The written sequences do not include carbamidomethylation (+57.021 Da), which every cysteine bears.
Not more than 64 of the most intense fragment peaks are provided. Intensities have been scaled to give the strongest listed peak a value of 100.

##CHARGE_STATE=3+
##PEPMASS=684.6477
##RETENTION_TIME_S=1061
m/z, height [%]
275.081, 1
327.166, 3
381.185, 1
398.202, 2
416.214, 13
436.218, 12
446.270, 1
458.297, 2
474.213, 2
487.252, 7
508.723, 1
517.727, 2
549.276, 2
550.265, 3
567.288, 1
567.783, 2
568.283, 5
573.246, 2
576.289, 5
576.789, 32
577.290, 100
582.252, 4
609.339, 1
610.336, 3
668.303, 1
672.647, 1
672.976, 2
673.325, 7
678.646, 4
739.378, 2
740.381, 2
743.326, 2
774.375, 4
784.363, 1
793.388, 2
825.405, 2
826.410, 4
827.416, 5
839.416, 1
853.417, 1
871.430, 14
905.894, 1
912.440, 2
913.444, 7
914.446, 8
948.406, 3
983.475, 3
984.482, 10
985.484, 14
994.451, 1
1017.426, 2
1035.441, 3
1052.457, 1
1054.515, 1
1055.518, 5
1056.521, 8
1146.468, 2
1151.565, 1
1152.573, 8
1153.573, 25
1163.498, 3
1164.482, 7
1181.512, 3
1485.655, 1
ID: QLTSHPDADSEPTWAPDGK
Confidence: high
Modified residues: none | Calculated monoisotopic mass: 2050.9232 Da | Matched intensity: 27% | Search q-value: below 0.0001 | From protein: Peptidase, S9C (Acylaminoacyl-peptidase) subfamily (MXAN_6601, Q1CY03) | Measured neutral mass: 2050.921 Da | Residues the ladder does not order: Q1-L2, T3-H5, P6-S10, P16-K19
Fragment assignments:
416.214: y(4)+
487.252: y(5)+
673.325: y(6)+
774.375: y(7)+
871.430: y(8)+
436.218: y(8)++
1485.655: y(14)+
743.326: y(14)++
905.894: y(17)++
567.288: b(5)+
1052.457: b(10)+
1181.512: b(11)+
398.202: y(4)-H2O+
853.417: y(8)-H2O+
549.276: b(5)-H2O+
550.265: b(5)-NH3+
381.185: b(7)-H2O++
948.406: b(9)-NH3+
474.213: b(9)-H2O++
1035.441: b(10)-NH3+
517.727: b(10)-H2O++
1163.498: b(11)-H2O+
1164.482: b(11)-NH3+
582.252: b(11)-H2O++
678.646: parent-H2O+++
668.303: internal-PTWAPD
Likely interfering peptide: TIPAASSEYTVAR, charge 2, m/z 683.35; its peaks: y(4)+ 446.270, y(5)+ 609.339, y(7)+ 825.405, y(8)+ 912.440, y(9)+ 983.475, y(10)+ 1054.515, y(11)+ 1151.565

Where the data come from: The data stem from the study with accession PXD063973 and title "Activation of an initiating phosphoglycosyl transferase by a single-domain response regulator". Organism: Myxococcus xanthus DK 1622. Recorded for this sample: strain: DK1622 background; material: cells. Proteolysis was carried out with trypsin. Measured on Orbitrap Exploris 480 (HCD).